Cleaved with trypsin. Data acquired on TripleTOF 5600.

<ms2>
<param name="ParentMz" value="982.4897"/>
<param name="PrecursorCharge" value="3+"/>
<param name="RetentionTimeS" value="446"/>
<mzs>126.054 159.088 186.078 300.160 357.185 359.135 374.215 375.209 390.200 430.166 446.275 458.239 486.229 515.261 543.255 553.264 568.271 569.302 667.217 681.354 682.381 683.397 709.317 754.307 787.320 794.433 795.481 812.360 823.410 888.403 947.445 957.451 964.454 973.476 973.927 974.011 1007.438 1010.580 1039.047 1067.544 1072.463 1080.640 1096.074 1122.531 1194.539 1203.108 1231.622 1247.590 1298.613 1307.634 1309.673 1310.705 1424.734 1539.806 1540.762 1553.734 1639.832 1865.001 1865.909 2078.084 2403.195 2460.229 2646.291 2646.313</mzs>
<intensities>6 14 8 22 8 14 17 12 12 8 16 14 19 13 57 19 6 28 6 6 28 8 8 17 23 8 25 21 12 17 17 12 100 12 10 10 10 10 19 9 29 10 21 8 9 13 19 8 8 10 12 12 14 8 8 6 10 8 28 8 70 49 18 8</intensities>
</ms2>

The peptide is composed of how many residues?
The peptide has 29 residues.

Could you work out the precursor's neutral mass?
2944.447 Da, found by subtracting 1.00728 from the m/z and multiplying the difference by 3.

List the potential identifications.
ALDWGPDGGPDLIVDDGGDATLLIHEGVK (99%)

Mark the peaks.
{"2403.195": "y24", "543.255": "b5", "2460.229": "y25", "569.302": "y5", "682.381": "y6", "795.481": "y7", "300.160": "b3", "1096.074": "y22++", "812.360": "b8", "486.229": "b4", "1039.047": "y20++", "446.275": "y8-NH3++", "1424.734": "y14", "359.135": "int DWG", "458.239": "a4", "515.261": "a5", "1307.634": "b13", "1080.640": "y10", "1194.539": "b12", "1067.544": "y21++", "1865.001": "y18", "2646.313": "y26"}

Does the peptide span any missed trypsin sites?
None.